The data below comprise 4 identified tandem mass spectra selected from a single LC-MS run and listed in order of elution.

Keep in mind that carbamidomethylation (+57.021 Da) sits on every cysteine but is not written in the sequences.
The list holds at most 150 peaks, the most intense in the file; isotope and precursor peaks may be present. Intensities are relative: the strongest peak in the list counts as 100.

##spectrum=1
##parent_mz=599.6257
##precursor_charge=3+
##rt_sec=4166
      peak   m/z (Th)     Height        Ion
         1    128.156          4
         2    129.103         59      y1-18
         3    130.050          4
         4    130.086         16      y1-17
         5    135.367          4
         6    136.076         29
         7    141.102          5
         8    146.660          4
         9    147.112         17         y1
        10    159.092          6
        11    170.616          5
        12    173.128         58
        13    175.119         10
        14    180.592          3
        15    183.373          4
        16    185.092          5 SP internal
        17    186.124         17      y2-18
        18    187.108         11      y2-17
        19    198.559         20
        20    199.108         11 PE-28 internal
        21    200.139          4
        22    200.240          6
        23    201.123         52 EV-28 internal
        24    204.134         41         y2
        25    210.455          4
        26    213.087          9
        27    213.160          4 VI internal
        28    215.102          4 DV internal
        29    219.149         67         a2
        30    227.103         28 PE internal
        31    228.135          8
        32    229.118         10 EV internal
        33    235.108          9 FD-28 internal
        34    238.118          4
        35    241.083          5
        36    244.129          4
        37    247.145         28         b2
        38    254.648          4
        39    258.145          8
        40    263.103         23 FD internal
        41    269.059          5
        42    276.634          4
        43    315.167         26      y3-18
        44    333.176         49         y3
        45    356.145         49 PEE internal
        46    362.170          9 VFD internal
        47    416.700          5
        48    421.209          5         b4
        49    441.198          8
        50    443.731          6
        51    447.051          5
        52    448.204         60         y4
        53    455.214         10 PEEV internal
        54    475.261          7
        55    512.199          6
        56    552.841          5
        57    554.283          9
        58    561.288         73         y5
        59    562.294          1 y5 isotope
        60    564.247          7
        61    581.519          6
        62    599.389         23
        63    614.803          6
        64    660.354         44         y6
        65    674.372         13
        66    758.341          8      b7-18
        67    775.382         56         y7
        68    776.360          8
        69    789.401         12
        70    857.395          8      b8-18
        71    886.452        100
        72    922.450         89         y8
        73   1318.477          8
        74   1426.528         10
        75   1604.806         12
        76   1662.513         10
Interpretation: FVSSPEEVFDVIDEGK - secure
Mass error: +2.0 ppm
Cleavages seen: 10 of 15
Protein: Kinesin heavy chain (A0A3Q0KBF8)

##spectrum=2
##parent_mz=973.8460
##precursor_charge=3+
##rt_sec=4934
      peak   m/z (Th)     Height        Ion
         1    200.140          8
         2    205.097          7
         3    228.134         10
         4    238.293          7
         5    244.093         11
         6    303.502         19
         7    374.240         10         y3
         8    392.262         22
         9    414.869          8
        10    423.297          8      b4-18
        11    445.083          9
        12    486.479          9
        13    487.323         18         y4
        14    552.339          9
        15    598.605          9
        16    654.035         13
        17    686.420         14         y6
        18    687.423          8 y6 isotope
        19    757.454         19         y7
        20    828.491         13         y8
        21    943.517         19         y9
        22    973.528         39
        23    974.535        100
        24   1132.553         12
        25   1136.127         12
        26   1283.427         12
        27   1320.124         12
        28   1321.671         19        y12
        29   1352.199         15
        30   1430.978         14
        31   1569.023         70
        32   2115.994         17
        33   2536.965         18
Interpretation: LLTLMQLSENVNELSYQDAAAQLNLK - probable
Mass error: +3.5 ppm
Cleavages seen: 7 of 25
Protein: Eukaryotic translation initiation factor 3 subunit M (A0A5K4F9L7)

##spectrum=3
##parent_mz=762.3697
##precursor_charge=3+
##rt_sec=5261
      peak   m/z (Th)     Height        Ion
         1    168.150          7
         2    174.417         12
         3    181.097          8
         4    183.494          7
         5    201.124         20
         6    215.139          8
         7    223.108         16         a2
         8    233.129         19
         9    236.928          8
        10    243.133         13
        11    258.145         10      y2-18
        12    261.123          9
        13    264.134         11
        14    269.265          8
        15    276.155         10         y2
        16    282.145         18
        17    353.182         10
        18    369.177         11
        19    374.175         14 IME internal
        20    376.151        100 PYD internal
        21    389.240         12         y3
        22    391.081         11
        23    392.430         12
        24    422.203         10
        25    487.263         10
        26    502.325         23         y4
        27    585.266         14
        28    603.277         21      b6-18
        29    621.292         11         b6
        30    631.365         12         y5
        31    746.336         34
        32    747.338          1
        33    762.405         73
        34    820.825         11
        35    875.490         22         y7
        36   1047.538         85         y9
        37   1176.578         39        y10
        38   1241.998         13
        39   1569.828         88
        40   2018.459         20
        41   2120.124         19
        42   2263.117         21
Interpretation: YSPTTAPYDIEGDIMELLEK - probable
Mass error: +2.3 ppm
Cleavages seen: 8 of 19

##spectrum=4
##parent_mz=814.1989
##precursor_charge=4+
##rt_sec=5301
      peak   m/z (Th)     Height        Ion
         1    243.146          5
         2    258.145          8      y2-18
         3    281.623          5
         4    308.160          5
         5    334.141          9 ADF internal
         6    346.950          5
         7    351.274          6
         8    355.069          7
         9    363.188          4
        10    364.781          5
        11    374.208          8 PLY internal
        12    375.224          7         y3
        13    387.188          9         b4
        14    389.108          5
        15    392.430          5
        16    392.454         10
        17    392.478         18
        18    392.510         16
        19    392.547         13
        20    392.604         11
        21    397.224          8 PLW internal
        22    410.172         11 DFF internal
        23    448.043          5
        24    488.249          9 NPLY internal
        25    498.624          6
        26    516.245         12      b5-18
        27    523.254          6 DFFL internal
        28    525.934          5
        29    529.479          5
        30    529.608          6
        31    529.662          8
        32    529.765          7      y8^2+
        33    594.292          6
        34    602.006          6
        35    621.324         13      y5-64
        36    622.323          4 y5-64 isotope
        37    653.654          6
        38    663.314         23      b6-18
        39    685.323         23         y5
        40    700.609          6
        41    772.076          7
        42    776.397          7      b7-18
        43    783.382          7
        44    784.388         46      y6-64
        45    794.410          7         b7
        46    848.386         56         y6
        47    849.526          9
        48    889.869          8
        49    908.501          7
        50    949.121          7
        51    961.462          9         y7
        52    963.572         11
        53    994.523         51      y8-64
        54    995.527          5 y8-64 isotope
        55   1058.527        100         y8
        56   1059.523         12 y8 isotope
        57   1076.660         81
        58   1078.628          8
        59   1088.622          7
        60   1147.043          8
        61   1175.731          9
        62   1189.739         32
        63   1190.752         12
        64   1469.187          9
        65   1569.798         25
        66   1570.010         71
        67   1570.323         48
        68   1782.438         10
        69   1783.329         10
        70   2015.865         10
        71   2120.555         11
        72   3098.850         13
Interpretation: SIADFFLINKPKVPLWIVNPLYYM(ox)VEK - probable
Mass error: +0.1 ppm
Cleavages seen: 7 of 26
Protein: Secreted protein (A0A5K4F4B1)

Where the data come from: The biological material was derived from Schistosoma mansoni. Digestion enzyme: trypsin.